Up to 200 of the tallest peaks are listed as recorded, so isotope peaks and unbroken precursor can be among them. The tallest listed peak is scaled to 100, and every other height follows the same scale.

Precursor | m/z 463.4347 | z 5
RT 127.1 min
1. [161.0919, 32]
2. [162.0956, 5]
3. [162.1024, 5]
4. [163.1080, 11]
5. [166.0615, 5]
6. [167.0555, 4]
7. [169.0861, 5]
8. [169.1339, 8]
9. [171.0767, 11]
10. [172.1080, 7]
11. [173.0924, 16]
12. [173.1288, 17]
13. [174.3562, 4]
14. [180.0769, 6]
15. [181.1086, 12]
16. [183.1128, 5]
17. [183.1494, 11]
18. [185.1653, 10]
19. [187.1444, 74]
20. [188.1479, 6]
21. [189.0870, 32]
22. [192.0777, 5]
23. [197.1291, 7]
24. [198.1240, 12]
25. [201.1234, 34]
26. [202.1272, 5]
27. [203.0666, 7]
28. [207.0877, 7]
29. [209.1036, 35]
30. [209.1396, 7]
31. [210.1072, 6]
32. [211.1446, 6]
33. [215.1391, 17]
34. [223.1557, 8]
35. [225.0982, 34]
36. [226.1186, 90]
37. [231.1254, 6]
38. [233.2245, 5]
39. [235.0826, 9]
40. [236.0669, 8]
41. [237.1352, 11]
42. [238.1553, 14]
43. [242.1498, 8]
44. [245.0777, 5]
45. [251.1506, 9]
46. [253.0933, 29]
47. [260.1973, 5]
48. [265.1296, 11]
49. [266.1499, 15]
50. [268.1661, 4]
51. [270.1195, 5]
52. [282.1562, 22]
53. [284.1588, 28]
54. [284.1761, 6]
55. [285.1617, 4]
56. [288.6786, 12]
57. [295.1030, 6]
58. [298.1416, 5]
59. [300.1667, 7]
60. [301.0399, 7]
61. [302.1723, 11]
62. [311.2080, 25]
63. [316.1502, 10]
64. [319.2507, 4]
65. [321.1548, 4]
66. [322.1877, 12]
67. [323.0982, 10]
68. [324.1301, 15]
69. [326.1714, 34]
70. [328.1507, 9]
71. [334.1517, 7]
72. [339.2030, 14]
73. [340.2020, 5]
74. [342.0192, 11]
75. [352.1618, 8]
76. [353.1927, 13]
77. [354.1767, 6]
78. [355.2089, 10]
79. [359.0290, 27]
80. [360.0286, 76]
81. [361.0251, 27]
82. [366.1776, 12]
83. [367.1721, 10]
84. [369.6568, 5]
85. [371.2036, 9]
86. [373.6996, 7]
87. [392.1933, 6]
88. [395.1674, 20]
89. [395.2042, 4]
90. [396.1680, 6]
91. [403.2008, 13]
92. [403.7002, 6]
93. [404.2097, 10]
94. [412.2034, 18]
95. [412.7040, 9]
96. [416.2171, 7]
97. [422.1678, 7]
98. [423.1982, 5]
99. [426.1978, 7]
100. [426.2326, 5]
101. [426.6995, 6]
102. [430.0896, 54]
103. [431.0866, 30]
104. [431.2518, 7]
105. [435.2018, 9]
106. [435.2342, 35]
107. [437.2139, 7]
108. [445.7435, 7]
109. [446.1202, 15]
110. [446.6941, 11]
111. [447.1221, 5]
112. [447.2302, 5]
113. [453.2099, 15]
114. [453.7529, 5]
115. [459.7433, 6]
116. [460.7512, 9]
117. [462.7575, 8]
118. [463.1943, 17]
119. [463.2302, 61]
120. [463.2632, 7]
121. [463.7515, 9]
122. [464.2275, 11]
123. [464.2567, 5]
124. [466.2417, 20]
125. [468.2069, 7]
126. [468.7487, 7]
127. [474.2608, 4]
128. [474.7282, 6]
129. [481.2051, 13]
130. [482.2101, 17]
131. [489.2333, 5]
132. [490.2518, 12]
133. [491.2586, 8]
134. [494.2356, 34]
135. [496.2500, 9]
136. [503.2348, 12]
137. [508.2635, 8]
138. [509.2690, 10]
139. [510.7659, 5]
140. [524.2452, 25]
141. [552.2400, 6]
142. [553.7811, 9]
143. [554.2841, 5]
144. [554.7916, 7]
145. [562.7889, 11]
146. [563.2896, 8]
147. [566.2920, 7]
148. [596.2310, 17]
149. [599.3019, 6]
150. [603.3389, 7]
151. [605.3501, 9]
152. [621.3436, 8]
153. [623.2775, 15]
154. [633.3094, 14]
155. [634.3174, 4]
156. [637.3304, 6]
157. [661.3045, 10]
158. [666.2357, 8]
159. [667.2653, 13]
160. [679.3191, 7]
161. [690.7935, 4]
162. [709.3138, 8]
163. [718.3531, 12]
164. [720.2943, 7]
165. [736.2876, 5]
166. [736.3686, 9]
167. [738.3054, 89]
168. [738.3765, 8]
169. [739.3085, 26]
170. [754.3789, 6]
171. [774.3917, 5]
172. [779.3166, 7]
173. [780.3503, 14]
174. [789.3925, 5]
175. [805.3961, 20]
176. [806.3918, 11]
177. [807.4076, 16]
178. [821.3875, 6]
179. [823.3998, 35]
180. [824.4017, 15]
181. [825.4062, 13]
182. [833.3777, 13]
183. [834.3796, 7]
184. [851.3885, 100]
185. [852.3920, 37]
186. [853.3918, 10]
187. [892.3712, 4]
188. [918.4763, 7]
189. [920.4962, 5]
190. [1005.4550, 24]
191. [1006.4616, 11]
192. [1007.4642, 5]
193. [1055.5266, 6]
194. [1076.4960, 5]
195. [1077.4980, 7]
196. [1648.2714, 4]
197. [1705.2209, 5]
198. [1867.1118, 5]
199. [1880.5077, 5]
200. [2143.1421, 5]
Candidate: AADHVEDLPGALSTLSDLHAH(+15.99)K
Match confidence: likely
Lower-ranked matches: AADHVEDLPGALSTLSDLH(+15.99)AHK - unlikely
Observed mass: 2312.137 Da
Assigned peaks for the leading candidate: 226.1186 -> PGA internal, 242.1498 -> GAL internal, 268.1661 -> LPG internal, 282.1562 -> y2-H2O+, 284.1588 -> LST-H2O internal, 285.1617 -> LST-H2O internal M+1, 298.1416 -> LSD-H2O internal, 300.1667 -> y2+, 302.1723 -> LST internal, 316.1502 -> LSD internal, 322.1877 -> LHA internal, 324.1301 -> ADH internal, 326.1714 -> DLP internal, 339.2030 -> LPGA internal, 352.1618 -> DHV internal, 353.1927 -> y3-H2O+, 354.1767 -> y3-NH3+, 366.1776 -> HVE internal, 367.1721 -> a4+, 369.6568 -> b7++, 371.2036 -> y3+, 395.1674 -> b4+, 396.1680 -> b4+ M+1, 403.2008 -> y7-H2O++, 403.7002 -> y7-H2O++ M+1, 412.2034 -> y7++, 412.7040 -> y7++ M+1, 423.1982 -> ADHV internal, 426.1978 -> b8++, 426.2326 -> PGALS internal, 426.6995 -> b8++ M+1, 437.2139 -> DLHA internal, 453.2099 -> SDLH internal, 459.7433 -> y8-H2O++, 466.2417 -> a5+, 468.7487 -> y8++, 474.7282 -> b9++, 481.2051 -> DHVE internal, 490.2518 -> y4-H2O+, 491.2586 -> y4-H2O+ M+1, 494.2356 -> b5+, 503.2348 -> b10++, 508.2635 -> y4+, 553.7811 -> y10-H2O++, 554.2841 -> y10-H2O++ M+1, 562.7889 -> y10++, 563.2896 -> y10++ M+1, 621.3436 -> y5+, 623.2775 -> b6+, 720.2943 -> b7-H2O+, 736.3686 -> y6+, 738.3054 -> b7+, 739.3085 -> b7+ M+1, 789.3925 -> b16++, 805.3961 -> y7-H2O+, 823.3998 -> y7+, 824.4017 -> y7+ M+1, 825.4062 -> y7+ M+2, 833.3777 -> b8-H2O+, 834.3796 -> b8-H2O+ M+1, 851.3885 -> b8+, 852.3920 -> b8+ M+1, 853.3918 -> b8+ M+2, 918.4763 -> y8-H2O+, 1005.4550 -> b10+, 1006.4616 -> b10+ M+1, 1007.4642 -> b10+ M+2, 1076.4960 -> b11+

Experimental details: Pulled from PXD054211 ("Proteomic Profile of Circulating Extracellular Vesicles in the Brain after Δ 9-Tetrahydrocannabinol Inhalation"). The sample was taken from Rattus norvegicus. Sample details: strain: Wistar; material: cerebrospinal fluid extracellular vesicles; extract: size-exclusion EV isolation, RIPA lysis, tryptic digest. Protease: trypsin. Spectra were acquired on Q Exactive HF-X.